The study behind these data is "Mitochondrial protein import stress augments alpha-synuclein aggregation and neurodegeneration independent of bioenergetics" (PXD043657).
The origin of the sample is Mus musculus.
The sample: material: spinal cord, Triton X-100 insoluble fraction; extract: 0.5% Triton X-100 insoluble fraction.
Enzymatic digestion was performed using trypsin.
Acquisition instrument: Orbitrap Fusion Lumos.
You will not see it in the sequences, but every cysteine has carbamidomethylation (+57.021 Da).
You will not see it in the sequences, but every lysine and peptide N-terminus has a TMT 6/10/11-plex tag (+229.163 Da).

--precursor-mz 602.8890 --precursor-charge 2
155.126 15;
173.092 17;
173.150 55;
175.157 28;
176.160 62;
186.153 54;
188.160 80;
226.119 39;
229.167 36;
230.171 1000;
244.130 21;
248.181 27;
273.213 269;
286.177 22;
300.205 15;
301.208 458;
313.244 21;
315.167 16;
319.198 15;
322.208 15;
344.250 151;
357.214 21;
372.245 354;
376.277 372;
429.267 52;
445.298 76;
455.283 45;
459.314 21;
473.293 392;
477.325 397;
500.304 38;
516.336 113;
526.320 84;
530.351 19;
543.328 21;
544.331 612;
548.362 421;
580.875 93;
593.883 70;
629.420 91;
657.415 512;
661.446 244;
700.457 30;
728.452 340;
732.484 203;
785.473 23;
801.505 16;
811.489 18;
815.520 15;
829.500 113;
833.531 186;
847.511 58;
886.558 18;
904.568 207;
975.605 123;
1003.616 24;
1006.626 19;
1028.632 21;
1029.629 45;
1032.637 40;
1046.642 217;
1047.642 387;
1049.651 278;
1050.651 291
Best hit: AATALATK
Conf.: confident
Next best: none found
Molecular formula: C48[13C]8H99N11[15N]2O15 | Backbone bonds with an ion: 7 of 7 | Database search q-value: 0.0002 | Species: Mus musculus | Precursor neutral mass: 1203.763 Da | Residues the ladder does not order: none
Identified fragments:
  173.092 internal AT
  226.119 internal ATA-H2O
  230.171 tag ion
  244.130 internal ATA
  273.213 a1
  286.177 internal TAL
  301.208 b1
  344.250 a2
  357.214 internal ATAL
  372.245 b2
  376.277 y1
  445.298 a3
  455.283 b3-H2O
  459.314 y2-H2O
  473.293 b3
  477.325 y2
  516.336 a4
  526.320 b4-H2O
  530.351 y3-H2O
  544.331 b4
  548.362 y3
  593.883 parent-H2O++
  629.420 a5
  657.415 b5
  661.446 y4
  700.457 a6
  728.452 b6
  732.484 y5
  801.505 a7
  811.489 b7-H2O
  815.520 y6-H2O
  829.500 b7
  833.531 y6
  886.558 y7-H2O
  904.568 y7